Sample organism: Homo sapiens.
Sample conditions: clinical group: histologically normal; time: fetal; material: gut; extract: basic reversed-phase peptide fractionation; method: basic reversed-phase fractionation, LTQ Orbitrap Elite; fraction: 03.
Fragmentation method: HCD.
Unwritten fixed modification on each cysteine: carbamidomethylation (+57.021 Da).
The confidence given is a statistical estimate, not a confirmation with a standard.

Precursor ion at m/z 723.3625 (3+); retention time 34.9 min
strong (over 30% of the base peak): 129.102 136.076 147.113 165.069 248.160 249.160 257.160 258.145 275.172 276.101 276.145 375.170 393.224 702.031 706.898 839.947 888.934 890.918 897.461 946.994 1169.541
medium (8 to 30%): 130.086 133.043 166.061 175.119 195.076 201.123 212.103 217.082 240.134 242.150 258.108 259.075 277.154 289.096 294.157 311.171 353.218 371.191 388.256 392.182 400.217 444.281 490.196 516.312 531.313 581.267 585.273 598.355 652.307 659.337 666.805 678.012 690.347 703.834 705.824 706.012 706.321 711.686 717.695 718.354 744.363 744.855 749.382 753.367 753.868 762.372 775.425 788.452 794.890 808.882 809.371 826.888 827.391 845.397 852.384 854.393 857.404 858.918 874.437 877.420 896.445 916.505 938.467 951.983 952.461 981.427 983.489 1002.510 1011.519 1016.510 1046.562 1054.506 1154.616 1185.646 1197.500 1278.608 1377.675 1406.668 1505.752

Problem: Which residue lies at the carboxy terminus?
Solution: That is lysine (K).

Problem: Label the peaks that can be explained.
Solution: 147.113 is y1 +K | 275.172 is y2 +Q | 388.256 is y3 +L | 516.312 is y4 +Q | 1185.646 is y10 | 706.898 is y12++ +AR | 775.425 is y13++ +H | 839.947 is y14++ +E | 897.461 is y15++ +D | 946.994 is y16++ +V | 276.101 is b2 +M(ox)Q | 375.170 is b3 +V | 490.196 is b4 +D | 705.824 is b12++ | 762.372 is b13++ +L | 826.888 is b14++ +E | 890.918 is b15++ +Q | 129.102 is y1-H2O | 130.086 is y1-NH3 | 257.160 is y2-H2O | 258.145 is y2-NH3 | 1002.510 is y17-NH3++ | 212.103 is b2-CH4SO | 259.075 is b2-NH3 | 311.171 is b3-CH4SO | 753.367 is b13-H2O++ | 702.031 is p-CH4SO+++ | 371.191 is internal-LEQ | 706.321 is b12++ 13C | 753.868 is b13-H2O++ 13C | 827.391 is b14++ 13C

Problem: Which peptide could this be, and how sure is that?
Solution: M(ox)QVDEHARPQTTLEQLQK 0.99

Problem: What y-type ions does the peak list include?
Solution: y1, y2, y3, y4, y10, y12, y13, y14, y15 and y16.

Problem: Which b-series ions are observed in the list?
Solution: b2, b3, b4, b12, b13, b14 and b15.